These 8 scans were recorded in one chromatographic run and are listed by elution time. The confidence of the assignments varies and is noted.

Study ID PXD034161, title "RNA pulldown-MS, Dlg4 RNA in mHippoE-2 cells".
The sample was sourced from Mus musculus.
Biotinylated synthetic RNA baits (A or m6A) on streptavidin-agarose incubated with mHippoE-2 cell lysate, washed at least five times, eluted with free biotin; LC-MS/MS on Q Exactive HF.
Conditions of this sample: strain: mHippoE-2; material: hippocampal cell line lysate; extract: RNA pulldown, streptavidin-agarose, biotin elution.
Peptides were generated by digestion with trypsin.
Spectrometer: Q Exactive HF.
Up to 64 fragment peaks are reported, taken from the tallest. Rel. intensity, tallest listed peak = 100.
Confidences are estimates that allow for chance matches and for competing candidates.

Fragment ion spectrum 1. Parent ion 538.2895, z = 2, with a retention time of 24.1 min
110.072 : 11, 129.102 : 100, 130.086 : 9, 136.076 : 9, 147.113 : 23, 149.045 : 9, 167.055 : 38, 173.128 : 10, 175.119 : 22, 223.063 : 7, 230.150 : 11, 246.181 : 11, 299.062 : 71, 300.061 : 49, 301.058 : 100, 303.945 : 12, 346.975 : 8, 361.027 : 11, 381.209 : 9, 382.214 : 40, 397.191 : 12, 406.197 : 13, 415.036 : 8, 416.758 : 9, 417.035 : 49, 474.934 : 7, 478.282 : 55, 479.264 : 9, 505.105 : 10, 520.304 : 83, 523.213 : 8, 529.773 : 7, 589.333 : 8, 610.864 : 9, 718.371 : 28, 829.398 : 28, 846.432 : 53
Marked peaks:
  175.119 y1 +R
  589.333 y5
  718.371 y6 +E
  846.432 y7 +Q
  230.150 b2 +TK
  829.398 y7-NH3
  529.773 prec-NH3(2+)
What it could be:
  TKQEVEVSR (85%)

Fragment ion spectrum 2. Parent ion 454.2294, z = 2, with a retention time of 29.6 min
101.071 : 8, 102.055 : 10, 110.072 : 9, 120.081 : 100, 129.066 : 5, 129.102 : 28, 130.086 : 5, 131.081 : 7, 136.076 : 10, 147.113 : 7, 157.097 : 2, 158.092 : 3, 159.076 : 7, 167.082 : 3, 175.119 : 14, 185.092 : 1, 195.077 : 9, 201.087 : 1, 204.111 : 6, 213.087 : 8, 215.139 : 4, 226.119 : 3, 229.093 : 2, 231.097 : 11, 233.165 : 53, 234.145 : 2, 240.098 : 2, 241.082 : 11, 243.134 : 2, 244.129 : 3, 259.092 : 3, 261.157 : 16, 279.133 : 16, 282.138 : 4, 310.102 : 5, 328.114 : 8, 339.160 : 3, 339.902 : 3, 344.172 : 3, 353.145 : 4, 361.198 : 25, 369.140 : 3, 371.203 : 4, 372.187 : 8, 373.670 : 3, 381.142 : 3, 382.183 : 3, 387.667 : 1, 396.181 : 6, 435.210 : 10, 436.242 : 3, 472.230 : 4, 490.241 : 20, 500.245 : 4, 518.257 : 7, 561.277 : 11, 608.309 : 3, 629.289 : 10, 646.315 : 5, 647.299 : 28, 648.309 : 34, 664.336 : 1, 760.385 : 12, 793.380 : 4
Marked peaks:
  147.113 y1 +K
  518.257 y4 +NQE
  647.299 y5 +E
  760.385 y6 +I
  261.157 b2 +FI
  129.102 y1-H2O
  130.086 y1-NH3
  500.245 y4-H2O
  629.289 y5-H2O
  233.165 a2
  215.139 internal IE-CO
  243.134 internal IE
  101.071 imm Q
  102.055 imm E
  120.081 imm F
What it could be:
  FIENQEK (35%)
  QIFEENK (20%)
More than one sequence is compatible with the scan.

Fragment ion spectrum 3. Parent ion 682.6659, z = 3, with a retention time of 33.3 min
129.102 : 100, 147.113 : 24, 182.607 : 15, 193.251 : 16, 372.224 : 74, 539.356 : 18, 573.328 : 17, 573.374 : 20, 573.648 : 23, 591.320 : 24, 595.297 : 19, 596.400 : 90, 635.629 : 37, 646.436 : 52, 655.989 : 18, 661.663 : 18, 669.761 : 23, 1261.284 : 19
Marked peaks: nothing assigned
What it could be: unknown

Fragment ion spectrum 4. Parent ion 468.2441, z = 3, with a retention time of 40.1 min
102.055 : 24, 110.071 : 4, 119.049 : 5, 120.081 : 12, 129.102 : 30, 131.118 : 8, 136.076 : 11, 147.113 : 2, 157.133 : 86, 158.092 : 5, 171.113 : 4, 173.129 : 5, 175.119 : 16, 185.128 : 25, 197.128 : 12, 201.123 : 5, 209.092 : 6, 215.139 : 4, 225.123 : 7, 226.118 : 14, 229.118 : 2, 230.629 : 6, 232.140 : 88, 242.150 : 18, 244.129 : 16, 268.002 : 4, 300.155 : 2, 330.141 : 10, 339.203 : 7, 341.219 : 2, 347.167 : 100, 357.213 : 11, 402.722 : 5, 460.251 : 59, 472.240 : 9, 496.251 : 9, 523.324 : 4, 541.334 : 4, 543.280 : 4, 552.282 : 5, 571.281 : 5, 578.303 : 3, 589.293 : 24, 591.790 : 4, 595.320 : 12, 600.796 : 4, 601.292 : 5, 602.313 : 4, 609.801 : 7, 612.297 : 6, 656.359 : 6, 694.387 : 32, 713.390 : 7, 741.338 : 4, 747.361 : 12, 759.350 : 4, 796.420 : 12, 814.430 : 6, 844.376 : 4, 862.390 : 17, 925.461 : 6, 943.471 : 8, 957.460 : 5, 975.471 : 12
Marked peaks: nothing assigned
What it could be: unknown

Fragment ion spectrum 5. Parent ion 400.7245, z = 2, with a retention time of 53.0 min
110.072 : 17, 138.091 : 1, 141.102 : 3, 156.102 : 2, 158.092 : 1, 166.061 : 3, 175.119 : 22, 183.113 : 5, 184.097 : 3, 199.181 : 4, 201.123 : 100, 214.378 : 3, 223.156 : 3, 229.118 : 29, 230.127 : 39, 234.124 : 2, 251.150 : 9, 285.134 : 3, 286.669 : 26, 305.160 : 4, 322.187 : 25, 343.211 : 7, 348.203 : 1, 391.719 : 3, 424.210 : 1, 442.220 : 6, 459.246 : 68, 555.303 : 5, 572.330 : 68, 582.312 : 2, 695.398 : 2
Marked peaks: nothing assigned
What it could be: unassigned

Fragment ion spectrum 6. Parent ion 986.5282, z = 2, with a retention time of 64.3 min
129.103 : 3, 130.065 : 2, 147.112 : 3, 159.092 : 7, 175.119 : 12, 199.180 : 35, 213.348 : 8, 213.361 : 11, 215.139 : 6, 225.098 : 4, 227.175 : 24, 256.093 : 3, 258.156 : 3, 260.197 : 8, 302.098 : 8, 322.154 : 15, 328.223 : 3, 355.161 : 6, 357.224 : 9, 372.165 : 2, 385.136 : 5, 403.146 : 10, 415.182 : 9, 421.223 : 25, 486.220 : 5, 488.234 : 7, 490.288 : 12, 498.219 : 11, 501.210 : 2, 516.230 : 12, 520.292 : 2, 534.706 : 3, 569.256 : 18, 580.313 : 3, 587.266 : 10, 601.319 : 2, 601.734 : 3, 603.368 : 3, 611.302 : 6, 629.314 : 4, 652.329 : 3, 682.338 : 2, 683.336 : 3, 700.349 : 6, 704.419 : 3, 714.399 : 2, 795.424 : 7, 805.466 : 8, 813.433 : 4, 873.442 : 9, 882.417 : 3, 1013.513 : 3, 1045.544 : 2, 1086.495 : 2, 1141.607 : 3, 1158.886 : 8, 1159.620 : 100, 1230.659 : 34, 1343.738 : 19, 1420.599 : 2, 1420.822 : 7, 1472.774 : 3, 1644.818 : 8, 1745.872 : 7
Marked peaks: nothing assigned
What it could be: no peptide assigned

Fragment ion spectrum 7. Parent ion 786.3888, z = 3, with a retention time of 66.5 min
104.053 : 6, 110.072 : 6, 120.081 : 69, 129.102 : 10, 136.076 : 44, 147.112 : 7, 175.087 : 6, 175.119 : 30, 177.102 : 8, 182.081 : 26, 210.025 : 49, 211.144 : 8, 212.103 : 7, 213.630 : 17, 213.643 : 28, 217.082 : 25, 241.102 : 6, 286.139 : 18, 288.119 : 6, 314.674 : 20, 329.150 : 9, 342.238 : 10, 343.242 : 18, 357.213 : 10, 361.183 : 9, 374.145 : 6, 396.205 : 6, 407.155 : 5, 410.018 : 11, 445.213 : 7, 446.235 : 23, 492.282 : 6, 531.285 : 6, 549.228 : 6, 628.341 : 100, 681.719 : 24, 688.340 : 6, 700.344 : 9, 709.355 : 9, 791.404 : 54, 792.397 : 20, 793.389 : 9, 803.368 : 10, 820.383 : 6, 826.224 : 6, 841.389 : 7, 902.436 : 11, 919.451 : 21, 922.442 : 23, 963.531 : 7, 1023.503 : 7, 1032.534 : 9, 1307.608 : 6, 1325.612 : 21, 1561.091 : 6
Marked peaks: nothing assigned
What it could be: unknown

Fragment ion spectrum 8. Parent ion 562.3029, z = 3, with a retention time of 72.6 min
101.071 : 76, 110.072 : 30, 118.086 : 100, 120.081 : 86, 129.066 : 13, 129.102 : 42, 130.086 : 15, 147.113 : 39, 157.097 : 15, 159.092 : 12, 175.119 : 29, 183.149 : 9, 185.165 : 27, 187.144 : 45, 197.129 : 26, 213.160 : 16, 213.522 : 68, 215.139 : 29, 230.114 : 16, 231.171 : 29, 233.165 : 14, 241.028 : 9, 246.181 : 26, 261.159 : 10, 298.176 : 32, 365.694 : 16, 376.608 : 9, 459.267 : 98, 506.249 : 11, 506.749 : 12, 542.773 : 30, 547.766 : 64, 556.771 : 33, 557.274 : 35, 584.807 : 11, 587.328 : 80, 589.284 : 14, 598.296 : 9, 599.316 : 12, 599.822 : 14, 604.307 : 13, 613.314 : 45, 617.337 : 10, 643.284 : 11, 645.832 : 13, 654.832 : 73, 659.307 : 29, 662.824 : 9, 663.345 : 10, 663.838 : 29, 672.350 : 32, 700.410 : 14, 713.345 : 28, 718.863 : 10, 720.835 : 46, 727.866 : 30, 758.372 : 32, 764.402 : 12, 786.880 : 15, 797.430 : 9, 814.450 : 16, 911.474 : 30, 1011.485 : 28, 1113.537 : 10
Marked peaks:
  118.086 y1 +V
  231.171 y2 +I
  643.284 b5
  1011.485 b9
  506.249 b9(2+)
  556.771 b10(2+) +T
  613.314 b11(2+) +L
  663.838 b12(2+) +T
  727.866 b13(2+) +Q
  213.160 y2-H2O
  547.766 b10-H2O(2+)
  604.307 b11-H2O(2+)
  654.832 b12-H2O(2+)
  718.863 b13-H2O(2+)
  101.071 imm Q
  110.072 imm H
  120.081 imm F
  506.749 b9(2+)+i
  557.274 b10(2+)+i
What it could be:
  FDDHKGPTITLTQIV (85%)